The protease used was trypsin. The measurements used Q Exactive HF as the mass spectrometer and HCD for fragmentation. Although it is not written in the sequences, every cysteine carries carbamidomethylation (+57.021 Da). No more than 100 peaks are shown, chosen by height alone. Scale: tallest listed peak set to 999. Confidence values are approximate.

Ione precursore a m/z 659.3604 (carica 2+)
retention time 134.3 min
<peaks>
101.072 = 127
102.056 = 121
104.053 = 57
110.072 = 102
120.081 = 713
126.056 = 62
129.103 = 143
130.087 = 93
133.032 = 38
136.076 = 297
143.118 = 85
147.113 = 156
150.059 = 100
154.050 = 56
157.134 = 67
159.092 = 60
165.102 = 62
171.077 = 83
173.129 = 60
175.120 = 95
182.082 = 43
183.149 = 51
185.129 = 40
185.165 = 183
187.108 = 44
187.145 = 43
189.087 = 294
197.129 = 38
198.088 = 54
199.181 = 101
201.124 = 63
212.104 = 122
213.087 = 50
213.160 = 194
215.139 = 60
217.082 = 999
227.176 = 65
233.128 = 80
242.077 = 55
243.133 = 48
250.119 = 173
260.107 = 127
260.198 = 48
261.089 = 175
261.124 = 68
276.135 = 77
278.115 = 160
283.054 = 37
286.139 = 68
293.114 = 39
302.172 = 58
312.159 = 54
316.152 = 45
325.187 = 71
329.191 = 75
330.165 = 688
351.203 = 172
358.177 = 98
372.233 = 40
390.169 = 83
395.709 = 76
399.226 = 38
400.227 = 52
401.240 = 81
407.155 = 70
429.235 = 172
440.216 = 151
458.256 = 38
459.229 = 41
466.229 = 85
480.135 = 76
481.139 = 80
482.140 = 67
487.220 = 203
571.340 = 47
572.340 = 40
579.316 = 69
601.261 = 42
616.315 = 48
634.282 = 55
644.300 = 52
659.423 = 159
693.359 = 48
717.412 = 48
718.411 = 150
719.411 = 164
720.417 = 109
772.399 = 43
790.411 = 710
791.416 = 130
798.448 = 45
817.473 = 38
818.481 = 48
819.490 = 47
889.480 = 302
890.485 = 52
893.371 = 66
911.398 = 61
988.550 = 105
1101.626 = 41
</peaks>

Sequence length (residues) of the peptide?
The peptide has 12 residues.

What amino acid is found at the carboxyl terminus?
Lysine, written K.

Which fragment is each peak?
217.08 b2; 120.08 immonium F; 790.41 y7; 330.17 b3; 889.48 y8; 189.09 a2; 213.16 internal LV; 185.17 internal LV-28; 351.20 y3; 429.24 b4; 147.11 y1; 440.22 internal PNLD; 129.10 y1-18; 791.42 y7 iso1; 212.10 internal PN; 102.06 immonium E; 988.55 y9; 130.09 y1-17; 466.23 y4; 401.24 a4; 395.71 y7(2+); 325.19 internal PNL; 579.32 y5; 286.14 internal LDG; 215.14 internal EL-28; 302.17 a3; 312.16 b3-18; 890.49 y8 iso1; 693.36 y6; 243.13 internal EL; 772.40 y7-18; 1101.63 y10; 197.13 internal VP

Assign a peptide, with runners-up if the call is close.
SELVVPNLDGFK
How sure: very strong
Other contenders: none found

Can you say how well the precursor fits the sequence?
m/z (calc) = 659.3561; error = +6.5 ppm.

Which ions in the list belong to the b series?
b2, b3 and b4.

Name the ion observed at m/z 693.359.
The peak at m/z 693.359 is the ion y6, which here means the last 6 residues (NLDGFK), charge 1+.